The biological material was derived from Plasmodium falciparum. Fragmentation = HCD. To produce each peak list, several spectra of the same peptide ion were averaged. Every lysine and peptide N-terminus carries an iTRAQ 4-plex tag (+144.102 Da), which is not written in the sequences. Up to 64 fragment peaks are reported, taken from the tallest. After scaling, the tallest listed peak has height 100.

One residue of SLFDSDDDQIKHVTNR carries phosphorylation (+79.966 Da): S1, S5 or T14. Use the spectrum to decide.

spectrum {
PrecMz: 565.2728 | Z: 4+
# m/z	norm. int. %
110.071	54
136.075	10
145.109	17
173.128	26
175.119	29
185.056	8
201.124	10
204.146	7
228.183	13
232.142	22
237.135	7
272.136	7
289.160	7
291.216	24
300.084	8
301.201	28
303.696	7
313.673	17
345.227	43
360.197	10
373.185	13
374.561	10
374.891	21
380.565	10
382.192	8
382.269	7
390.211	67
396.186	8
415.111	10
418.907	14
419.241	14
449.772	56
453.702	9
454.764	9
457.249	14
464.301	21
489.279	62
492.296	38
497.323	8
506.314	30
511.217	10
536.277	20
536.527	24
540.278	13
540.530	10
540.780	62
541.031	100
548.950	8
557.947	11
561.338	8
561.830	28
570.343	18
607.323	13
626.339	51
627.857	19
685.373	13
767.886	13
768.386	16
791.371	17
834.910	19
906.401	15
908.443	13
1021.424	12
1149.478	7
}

The assignment to S5 agrees with b1 at 232.142, b2 at 345.227 and b3 at 492.296, while the assignment to S1 does not. It is S5, and not T14, that fits y3 at 390.211, y6 2+ at 449.772 and y4 at 489.279. The modified residue is S5: SLFDS(ph)DDDQIKHVTNR.

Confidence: 99%
Fragment annotation:
175.119 y1
289.160 y2
390.211 y3
489.279 y4
626.339 y5
313.673 y5 2+
449.772 y6 2+
506.314 y7 2+
570.343 y8 2+
380.565 y8 3+
627.857 y9 2+
418.907 y9 3+
685.373 y10 2+
457.249 y10 3+
232.142 b1
345.227 b2
492.296 b3
607.323 b4
272.136 y2-NH3
373.185 y3-NH3
561.338 y8-H2O 2+
561.830 y8-NH3 2+
834.910 y13-H3PO4 2+
908.443 y14-H3PO4 2+
791.371 b6-H3PO4
906.401 b7-H3PO4
1021.424 b8-H3PO4
1149.478 b9-H3PO4
767.886 b11-H3PO4 2+
204.146 a1
464.301 a3
540.780 prec-H3PO4 4+
173.128 internal VT-CO
201.124 internal VT
237.135 internal HV
110.071 immonium H
145.109 intact tag
419.241 y9 3+ isotope
541.031 prec-H3PO4 4+ isotope
768.386 b11-H3PO4 2+ isotope